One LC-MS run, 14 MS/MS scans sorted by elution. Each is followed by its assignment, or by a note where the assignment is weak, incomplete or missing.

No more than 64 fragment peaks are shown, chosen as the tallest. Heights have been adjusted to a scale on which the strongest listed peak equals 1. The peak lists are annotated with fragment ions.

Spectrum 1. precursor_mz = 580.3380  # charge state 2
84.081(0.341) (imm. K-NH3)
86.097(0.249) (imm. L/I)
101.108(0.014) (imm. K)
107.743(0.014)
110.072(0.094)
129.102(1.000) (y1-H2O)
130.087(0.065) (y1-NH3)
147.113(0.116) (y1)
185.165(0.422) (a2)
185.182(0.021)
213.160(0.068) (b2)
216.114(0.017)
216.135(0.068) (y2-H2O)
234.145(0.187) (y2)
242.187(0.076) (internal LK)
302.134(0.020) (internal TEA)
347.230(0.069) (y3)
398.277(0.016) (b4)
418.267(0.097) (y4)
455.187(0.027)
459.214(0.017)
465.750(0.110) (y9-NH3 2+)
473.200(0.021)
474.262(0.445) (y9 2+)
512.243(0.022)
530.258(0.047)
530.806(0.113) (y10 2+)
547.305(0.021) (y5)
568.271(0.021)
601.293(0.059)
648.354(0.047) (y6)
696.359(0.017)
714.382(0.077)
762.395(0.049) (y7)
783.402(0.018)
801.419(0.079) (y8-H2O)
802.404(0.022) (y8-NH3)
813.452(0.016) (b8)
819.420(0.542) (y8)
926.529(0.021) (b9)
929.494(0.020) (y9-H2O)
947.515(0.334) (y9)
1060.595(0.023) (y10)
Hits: {"VLKGNTEALSK": 0.99}
Protein match: Actin-related protein 2 (DPMN_071390, A0A9D3Z2V3)
Residues: 329-339

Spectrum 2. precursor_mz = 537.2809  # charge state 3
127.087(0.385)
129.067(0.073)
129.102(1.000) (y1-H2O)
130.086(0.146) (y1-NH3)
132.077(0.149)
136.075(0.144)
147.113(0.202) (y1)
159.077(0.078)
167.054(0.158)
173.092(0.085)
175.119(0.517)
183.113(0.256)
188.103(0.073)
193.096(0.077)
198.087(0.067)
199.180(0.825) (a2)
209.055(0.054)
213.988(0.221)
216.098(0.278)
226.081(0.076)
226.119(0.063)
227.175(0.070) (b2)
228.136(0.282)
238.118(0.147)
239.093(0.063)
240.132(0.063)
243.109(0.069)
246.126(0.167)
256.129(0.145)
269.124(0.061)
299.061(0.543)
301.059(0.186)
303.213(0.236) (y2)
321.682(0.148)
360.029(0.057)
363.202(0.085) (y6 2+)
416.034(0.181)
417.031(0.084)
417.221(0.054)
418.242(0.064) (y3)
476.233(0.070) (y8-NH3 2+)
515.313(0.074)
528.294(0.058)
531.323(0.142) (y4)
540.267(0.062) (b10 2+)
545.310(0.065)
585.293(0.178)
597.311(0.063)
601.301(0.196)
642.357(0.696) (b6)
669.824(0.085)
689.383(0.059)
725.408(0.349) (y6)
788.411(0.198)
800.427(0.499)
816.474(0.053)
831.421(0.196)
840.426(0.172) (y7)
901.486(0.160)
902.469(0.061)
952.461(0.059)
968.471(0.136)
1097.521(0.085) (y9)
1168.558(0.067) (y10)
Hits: {"LINTAEQDGHIDRK": 0.99}
Protein match: Thiaminase-2/PQQC domain-containing protein (DPMN_120803, A0A9D4GP05)
Residues: 203-216

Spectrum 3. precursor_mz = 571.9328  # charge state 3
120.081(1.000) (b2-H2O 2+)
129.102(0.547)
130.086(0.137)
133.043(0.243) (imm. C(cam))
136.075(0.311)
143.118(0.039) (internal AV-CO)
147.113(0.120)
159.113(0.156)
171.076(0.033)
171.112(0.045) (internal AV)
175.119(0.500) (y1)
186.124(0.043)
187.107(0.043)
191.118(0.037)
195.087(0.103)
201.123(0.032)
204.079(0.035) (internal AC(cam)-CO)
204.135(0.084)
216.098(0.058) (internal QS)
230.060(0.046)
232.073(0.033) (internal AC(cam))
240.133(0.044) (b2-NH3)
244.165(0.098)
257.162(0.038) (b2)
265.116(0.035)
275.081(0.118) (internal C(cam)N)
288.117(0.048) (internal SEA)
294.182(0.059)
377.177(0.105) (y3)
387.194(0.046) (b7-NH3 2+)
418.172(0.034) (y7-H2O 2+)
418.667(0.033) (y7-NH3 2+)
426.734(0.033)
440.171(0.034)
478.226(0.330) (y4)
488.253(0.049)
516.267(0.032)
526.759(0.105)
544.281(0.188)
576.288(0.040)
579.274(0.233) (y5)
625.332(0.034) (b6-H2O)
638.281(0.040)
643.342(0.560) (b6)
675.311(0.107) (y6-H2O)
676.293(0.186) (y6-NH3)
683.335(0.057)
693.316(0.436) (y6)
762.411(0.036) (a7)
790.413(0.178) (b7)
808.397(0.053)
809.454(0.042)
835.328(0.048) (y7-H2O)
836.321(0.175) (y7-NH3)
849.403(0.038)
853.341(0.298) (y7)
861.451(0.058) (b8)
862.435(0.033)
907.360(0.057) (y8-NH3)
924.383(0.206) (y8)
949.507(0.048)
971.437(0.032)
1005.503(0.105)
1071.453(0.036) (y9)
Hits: {"KQSEAVFAC(cam)NTTSDR": 0.99}
Protein match: Uncharacterized protein (DPMN_124367, A0A9D4GVG5)
Residues: 471-485

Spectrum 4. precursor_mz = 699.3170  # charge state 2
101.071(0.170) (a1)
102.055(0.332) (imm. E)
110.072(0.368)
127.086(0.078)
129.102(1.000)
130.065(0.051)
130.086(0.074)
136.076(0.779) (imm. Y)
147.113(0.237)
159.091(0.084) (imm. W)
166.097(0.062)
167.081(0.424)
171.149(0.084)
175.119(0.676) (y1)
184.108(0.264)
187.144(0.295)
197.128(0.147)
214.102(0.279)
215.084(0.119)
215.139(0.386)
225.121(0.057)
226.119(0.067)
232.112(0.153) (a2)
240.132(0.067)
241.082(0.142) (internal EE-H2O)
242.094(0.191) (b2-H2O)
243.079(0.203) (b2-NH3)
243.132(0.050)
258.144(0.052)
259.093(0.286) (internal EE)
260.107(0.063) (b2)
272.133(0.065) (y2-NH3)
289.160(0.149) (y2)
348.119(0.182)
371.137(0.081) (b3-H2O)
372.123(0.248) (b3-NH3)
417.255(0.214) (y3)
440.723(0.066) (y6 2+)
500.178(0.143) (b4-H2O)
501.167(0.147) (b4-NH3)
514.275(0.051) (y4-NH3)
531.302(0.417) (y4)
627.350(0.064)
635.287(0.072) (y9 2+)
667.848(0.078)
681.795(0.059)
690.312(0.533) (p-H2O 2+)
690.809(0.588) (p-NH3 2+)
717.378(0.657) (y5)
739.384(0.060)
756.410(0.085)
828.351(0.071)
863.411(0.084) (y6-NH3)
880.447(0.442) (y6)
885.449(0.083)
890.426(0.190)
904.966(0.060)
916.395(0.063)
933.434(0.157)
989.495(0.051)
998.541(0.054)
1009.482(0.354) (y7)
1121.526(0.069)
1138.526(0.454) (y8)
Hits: {"QMEEYWNKNR": 0.99}
Protein match: Succinate dehydrogenase cytochrome b560 subunit, mitochondrial (DPMN_075748, A0A9D3YHK1)
Residues: 39-48

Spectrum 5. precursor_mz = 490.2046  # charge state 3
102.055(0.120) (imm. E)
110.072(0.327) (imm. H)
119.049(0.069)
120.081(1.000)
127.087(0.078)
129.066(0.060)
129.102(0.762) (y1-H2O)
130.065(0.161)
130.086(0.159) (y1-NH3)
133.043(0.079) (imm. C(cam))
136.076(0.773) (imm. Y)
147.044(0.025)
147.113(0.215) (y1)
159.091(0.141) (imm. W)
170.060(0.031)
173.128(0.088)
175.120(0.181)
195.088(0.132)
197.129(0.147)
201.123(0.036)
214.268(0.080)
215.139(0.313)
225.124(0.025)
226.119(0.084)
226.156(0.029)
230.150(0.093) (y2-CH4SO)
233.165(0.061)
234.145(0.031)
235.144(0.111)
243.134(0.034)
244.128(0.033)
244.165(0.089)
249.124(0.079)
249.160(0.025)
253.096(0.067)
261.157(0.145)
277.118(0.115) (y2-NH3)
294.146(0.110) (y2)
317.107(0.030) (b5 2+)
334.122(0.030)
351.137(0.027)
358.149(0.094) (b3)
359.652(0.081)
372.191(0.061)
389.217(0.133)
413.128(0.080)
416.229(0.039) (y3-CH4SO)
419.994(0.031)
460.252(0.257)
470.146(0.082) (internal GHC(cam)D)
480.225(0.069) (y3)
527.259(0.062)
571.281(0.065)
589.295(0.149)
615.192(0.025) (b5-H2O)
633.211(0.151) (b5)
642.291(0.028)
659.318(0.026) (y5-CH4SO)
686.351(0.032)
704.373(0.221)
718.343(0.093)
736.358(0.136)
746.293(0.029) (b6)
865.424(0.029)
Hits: {"YGHC(cam)DLNEWM(ox)K": 0.99}
Likely interfering peptide: ELFEAGANK (2+, m/z 489.75): b2 243.134, y2 261.157, y5 460.252, y6 589.295, b7 718.343, y7 736.358

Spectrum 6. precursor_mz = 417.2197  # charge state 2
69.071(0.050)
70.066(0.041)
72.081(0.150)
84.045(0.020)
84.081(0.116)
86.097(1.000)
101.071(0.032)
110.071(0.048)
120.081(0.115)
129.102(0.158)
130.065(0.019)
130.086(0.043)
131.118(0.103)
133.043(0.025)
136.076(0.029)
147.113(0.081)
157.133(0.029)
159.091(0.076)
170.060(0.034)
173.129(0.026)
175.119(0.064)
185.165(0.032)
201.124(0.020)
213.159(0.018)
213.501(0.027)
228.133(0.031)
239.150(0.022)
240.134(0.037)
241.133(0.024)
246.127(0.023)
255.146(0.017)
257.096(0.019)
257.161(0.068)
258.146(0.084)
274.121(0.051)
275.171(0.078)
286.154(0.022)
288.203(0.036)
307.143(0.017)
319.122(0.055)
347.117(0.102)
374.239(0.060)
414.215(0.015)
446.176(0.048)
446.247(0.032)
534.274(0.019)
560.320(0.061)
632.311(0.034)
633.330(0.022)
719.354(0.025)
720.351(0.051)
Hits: no peptide assigned

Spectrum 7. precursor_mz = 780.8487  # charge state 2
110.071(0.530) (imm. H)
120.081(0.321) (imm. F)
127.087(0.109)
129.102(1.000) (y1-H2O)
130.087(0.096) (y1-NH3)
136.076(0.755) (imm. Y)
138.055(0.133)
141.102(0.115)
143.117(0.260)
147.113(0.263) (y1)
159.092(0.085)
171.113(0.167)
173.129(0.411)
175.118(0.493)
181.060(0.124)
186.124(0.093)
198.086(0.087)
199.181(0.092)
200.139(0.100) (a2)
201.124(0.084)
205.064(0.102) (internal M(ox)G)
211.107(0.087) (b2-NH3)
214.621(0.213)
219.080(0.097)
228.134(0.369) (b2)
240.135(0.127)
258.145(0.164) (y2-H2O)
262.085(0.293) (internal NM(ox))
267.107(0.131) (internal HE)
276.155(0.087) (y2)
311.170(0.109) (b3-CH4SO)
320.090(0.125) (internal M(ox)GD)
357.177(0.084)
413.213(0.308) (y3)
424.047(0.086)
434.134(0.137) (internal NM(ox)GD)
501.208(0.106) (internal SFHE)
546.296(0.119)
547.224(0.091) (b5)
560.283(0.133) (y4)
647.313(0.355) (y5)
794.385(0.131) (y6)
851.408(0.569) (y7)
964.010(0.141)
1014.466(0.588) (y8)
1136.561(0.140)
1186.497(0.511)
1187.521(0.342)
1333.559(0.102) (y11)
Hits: {"INM(ox)GDYGFSFHEK": 0.90}
Protein match: Protein kinase domain-containing protein (DPMN_108067, A0A9D4K8C6)
Residues: 332-344

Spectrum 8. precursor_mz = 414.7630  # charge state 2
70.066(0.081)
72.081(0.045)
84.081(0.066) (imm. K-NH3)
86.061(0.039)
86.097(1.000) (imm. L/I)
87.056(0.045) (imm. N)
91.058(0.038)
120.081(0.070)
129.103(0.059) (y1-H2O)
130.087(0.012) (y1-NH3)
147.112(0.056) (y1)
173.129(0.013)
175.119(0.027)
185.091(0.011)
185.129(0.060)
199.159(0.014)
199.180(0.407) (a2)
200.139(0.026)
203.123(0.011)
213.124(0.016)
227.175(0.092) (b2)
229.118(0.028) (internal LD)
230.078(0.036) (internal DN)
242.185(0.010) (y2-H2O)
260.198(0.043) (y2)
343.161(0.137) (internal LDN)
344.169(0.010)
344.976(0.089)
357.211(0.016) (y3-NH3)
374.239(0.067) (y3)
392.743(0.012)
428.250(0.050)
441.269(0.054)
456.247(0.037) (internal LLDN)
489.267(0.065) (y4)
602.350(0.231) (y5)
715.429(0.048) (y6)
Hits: {"LLLDNLK": 0.95}
Protein match: DDHD domain-containing protein (DPMN_015769, A0A9D4NDG2)
Residues: 1387-1393

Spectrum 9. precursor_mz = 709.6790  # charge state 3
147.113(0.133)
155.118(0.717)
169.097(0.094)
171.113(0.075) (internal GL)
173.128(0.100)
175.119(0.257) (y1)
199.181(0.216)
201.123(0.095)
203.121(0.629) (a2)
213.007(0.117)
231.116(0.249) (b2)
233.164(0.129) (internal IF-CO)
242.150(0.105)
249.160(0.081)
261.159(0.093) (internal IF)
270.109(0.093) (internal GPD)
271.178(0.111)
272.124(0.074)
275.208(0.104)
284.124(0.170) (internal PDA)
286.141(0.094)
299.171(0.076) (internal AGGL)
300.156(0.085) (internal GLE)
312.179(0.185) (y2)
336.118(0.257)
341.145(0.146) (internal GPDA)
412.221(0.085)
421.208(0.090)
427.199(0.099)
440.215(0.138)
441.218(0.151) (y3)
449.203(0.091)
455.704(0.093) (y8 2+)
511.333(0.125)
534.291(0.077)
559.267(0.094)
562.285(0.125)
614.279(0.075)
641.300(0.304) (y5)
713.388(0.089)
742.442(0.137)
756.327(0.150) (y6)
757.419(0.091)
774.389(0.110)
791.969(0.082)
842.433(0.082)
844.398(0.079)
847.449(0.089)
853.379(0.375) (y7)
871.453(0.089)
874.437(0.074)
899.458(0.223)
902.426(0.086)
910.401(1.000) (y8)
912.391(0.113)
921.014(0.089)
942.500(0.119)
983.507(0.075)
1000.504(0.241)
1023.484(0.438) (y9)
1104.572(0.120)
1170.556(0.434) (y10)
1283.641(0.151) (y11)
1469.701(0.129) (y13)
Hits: {"VMAGGLEGEIFLGPDAEEHR": 0.99}
Protein match: Uncharacterized protein (DPMN_165466, A0A9D4EWX0)
Residues: 47-66

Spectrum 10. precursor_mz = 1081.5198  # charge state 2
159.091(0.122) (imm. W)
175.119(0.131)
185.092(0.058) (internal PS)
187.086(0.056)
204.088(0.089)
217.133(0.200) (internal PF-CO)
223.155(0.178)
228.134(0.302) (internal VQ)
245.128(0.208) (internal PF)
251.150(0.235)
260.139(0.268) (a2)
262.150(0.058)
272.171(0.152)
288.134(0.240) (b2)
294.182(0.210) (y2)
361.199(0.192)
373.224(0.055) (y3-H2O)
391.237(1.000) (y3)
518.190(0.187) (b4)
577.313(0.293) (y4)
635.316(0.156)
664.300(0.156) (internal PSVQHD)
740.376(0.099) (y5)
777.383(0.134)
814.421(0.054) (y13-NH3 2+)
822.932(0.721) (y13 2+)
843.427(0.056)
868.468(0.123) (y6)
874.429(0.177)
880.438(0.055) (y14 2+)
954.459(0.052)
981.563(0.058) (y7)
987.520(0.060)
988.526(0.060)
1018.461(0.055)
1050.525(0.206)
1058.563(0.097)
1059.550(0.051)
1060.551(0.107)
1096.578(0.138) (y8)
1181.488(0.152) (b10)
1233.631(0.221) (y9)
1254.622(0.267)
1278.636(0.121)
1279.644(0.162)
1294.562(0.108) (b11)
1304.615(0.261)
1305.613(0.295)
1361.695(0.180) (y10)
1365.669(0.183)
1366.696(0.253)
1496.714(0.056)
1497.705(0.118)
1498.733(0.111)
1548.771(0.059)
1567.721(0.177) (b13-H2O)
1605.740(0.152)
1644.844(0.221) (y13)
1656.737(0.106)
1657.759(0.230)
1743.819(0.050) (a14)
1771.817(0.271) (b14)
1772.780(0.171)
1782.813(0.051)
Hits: {"TWDDPSVQHDIKYWPFK": 0.99}
Protein match: Uncharacterized protein (DPMN_156142, A0A9D4FP92)
Residues: 163-179

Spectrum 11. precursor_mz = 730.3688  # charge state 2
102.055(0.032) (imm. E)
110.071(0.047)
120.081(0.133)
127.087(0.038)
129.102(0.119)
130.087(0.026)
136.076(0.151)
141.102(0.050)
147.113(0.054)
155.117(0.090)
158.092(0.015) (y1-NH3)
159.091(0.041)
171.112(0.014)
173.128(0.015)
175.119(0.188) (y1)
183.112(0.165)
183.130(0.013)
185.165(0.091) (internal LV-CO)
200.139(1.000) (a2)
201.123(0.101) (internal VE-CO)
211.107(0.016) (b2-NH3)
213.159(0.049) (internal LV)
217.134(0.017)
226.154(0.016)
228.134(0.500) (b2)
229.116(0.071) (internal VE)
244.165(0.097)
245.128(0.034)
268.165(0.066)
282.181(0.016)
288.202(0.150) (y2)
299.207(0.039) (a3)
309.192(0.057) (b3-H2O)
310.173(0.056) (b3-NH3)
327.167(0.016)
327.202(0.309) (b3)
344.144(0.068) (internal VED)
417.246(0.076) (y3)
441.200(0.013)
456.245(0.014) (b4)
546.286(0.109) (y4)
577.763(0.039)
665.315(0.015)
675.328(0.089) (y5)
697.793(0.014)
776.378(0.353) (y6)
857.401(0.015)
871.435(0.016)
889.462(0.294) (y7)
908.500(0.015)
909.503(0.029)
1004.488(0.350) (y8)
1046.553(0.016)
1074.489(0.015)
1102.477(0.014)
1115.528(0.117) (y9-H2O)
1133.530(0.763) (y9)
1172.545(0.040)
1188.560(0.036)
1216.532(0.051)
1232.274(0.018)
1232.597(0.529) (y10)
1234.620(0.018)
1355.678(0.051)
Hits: {"NLVEDITEEEIR": 0.99}

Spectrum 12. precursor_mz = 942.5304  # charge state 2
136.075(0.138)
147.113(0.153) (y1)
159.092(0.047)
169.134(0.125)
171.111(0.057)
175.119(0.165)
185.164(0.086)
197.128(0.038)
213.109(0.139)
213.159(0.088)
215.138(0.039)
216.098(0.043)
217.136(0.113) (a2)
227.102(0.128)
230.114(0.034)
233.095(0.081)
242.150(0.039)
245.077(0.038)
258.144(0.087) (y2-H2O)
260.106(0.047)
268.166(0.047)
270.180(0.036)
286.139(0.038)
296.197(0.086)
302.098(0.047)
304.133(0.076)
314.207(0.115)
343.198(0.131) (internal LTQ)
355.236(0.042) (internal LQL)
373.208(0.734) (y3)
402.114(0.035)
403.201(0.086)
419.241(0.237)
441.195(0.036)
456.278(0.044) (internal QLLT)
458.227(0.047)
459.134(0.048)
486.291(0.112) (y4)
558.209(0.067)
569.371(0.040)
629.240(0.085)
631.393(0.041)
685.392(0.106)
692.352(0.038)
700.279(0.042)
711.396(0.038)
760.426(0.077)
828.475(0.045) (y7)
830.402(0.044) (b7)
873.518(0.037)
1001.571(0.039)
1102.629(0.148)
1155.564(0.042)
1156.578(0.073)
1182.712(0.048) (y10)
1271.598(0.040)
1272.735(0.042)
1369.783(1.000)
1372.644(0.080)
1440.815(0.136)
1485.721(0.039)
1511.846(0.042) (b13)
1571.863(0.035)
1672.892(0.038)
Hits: {"LMQSELQLLTQIIPEK": 0.90}
Protein match: Exocyst complex component 7 (DPMN_032429, A0A9D4RK87)
Residues: 328-343

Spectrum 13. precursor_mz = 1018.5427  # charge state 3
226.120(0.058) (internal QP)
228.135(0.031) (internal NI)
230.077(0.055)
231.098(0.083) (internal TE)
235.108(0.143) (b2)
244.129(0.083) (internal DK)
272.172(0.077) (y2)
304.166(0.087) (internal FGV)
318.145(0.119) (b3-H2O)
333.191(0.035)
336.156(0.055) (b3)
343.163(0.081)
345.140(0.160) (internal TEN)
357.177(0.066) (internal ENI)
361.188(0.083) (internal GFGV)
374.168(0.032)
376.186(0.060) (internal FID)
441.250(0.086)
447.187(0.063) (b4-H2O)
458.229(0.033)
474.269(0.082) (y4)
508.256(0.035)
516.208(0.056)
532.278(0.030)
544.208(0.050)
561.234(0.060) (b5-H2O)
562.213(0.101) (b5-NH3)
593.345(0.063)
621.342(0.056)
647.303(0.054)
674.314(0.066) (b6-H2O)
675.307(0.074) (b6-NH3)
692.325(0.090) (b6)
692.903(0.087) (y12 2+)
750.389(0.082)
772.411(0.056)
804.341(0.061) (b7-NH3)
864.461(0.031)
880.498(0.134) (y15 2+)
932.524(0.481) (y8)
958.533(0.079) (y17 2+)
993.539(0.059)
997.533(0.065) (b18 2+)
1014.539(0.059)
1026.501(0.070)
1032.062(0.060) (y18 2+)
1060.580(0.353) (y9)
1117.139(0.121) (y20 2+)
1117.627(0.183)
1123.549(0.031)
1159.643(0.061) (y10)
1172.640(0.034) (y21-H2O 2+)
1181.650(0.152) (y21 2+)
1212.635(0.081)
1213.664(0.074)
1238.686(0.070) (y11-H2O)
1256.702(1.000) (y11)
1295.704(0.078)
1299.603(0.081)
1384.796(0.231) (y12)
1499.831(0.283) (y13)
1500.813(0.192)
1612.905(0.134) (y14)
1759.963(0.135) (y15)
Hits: {"SFTENIEIGFGVFIDKPVQPFTITTPR": 0.99}
Protein match: Integrin beta (DPMN_058430, A0A9D4C1R3)
Residues: 157-183

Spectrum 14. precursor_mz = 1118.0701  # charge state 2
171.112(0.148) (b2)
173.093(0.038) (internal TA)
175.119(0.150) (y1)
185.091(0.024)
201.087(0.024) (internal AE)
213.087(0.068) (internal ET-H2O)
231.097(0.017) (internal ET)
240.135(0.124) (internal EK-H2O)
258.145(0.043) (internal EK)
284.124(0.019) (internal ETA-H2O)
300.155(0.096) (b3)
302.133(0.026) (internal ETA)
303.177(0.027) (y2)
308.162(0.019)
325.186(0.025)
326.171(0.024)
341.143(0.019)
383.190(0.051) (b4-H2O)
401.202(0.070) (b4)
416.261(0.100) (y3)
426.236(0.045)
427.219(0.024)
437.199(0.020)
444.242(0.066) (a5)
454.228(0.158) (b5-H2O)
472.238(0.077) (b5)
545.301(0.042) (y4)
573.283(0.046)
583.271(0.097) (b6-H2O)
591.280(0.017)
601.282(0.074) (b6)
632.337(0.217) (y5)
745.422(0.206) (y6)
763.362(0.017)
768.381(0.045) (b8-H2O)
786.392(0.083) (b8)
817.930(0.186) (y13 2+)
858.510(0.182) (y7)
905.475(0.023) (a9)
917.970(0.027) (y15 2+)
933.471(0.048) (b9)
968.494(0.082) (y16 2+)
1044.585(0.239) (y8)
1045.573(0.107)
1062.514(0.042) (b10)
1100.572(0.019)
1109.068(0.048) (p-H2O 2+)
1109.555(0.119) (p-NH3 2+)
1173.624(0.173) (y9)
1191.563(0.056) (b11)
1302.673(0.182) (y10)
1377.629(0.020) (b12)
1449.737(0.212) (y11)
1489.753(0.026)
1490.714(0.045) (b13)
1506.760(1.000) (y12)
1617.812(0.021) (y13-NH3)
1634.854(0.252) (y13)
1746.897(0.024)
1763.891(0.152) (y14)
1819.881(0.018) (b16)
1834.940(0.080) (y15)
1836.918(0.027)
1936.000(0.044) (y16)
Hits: {"GLETAEKGFEEWLLSELQR": 0.99}
Protein match: F-actin cross-linking protein (DPMN_090261, A0A9D4KXE1)
Residues: 369-387

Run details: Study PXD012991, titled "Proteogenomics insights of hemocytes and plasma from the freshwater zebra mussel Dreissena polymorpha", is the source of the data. The sample originates from Dreissena polymorpha. The enzyme used for digestion was trypsin. MS instrument: Q Exactive.